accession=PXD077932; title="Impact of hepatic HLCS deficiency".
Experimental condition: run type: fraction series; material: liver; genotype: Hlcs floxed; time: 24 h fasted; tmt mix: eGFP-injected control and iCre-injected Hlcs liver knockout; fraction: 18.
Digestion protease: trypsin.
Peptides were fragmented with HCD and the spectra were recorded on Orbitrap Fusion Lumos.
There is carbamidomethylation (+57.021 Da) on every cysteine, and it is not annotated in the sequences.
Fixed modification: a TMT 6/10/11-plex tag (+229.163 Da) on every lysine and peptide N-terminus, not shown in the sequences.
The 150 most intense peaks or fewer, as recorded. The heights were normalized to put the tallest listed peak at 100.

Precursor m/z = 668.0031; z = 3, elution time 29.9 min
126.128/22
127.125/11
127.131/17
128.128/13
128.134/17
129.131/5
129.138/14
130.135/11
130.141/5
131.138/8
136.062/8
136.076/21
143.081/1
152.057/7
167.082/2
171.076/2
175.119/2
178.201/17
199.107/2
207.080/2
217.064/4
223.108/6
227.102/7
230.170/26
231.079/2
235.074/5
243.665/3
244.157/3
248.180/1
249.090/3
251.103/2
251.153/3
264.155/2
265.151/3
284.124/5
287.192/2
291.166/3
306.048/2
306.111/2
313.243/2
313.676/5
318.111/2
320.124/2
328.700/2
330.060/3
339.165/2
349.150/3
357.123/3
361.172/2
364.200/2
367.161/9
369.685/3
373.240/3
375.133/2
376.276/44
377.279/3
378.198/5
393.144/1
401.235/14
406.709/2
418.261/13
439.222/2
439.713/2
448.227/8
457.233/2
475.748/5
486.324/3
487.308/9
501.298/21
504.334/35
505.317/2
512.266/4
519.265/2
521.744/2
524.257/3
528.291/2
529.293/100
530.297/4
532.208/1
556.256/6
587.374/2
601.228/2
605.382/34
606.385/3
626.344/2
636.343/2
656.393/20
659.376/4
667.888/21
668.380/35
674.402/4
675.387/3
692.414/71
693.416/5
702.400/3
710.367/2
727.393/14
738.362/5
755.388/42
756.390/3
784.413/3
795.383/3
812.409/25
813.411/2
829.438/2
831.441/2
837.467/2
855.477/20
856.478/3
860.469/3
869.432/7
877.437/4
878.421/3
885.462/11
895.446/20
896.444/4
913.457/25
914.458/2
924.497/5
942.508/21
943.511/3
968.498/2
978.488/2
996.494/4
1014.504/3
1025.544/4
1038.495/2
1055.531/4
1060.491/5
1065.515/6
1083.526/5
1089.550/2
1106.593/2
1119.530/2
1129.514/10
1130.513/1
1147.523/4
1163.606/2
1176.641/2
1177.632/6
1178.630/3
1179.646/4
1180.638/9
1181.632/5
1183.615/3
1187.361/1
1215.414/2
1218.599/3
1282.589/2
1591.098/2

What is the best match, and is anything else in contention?
GNQPEGTM[+15.9949]SYSTQK
Posterior probability: 99%
Close rivals: none found

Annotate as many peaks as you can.
- 126.128: tag reporter
- 127.125: tag reporter
- 127.131: tag reporter
- 128.128: tag reporter
- 128.134: tag reporter
- 129.131: tag reporter
- 129.138: tag reporter
- 130.135: tag reporter
- 130.141: tag reporter
- 131.138: tag reporter
- 136.076: imm. Y
- 199.107: internal PE-CO
- 207.080: internal M[+15.9949]S-CO
- 217.064: internal M[+15.9949]S-H2O
- 223.108: internal SY-CO
- 227.102: internal PE
- 230.170: tag ion
- 231.079: internal TM[+15.9949]-H2O
- 235.074: internal M[+15.9949]S
- 244.157: y2-NH3 2+
- 249.090: internal TM[+15.9949]
- 251.103: internal SY
- 284.124: internal PEG
- 287.192: b1
- 306.111: internal GTM[+15.9949]
- 373.240: a2
- 376.276: y1
- 377.279: y1 isotope
- 393.144: internal GTM[+15.9949]S
- 401.235: b2
- 486.324: y2-H2O
- 487.308: y2-NH3
- 501.298: a3
- 504.334: y2
- 512.266: b3-NH3
- 529.293: b3
- 530.297: b3 isotope
- 532.208: internal PEGTM[+15.9949]
- 587.374: y3-H2O
- 605.382: y3
- 606.385: y3 isotope
- 626.344: b4
- 674.402: y4-H2O
- 675.387: y4-NH3
- 692.414: y4
- 693.416: y4 isotope
- 727.393: a5
- 738.362: b5-NH3
- 755.388: b5
- 756.390: b5 isotope
- 784.413: a6
- 795.383: b6-NH3
- 812.409: b6
- 813.411: b6 isotope
- 837.467: y5-H2O
- 855.477: y5
- 856.478: y5 isotope
- 885.462: a7
- 895.446: b7-H2O
- 896.444: b7-H2O isotope
- 913.457: b7
- 914.458: b7 isotope
- 924.497: y6-H2O
- 942.508: y6
- 943.511: y6 isotope
- 996.494: b8-CH4SO
- 1025.544: y7-CH4SO
- 1060.491: b8
- 1083.526: b9-CH4SO
- 1089.550: y7
- 1119.530: a9
- 1129.514: b9-H2O
- 1130.513: b9-H2O isotope
- 1147.523: b9
- 1183.615: y9-CH4SO

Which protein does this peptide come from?
E3 ubiquitin-protein ligase DTX3L (Dtx3l, Q3UIR3), residues 616 to 629.

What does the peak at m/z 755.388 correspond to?
The ion b5 accounts for m/z 755.388: the first 5 residues (GNQPE), charge 1+.

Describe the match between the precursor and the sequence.
The calculated value is m/z 668.0032, and the resulting error is -0.2 ppm.

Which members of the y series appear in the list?
y1, y2, y3, y4, y5, y6 and y7.